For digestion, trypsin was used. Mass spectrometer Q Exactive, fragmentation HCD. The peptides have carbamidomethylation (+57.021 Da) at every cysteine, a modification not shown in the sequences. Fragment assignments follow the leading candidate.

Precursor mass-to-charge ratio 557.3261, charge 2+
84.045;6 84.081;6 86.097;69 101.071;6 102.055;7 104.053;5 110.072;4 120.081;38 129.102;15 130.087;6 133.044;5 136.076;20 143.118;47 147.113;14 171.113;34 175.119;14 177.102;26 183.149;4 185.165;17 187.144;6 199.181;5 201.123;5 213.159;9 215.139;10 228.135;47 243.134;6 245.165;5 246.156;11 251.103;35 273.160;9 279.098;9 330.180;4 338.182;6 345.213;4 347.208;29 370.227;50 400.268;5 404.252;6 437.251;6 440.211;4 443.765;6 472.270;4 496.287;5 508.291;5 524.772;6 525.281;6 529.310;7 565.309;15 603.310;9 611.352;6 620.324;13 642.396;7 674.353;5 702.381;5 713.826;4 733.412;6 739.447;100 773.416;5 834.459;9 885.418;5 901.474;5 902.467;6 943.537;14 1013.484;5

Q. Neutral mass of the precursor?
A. It is 1112.638 Da, since (m/z − 1.00728) × 2 gives that value.

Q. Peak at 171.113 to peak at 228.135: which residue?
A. Here the gap is 57.022, a match for glycine (G) with its residue mass of 57.021.

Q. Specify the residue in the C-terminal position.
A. K = lysine.

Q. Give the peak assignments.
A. y1 = 147.113, y3 = 400.268, y4 = 529.310, y5 = 642.396, y6 = 739.447, y6++ = 370.227, y7++ = 443.765, y8 = 943.537, y8++ = 472.270, b2 = 171.113, b3 = 228.135, y1-H2O = 129.102, y1-NH3 = 130.087, a2 = 143.118, internal-IE-CO = 215.139, internal-IE = 243.134, internal-PIER = 496.287, immonium E-H2O = 84.045, immonium K-NH3 = 84.081, immonium L/I = 86.097, immonium E = 102.055, immonium F = 120.081

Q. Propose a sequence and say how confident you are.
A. GIGFPIERPK
Assignment confidence: 99%

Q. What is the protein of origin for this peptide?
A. Citrate synthase (PSYICH_LOCUS9593, A0A9P0GCZ5), residues 430 to 439 (other genes whose proteins hold it: 1).

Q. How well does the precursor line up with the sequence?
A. The calculated m/z is 557.3244, so the error is +3.1 ppm.

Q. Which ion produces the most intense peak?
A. Assignment for m/z 739.447: y6, i.e. the last 6 residues (PIERPK), charge 1+.

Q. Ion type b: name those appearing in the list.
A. b2 and b3.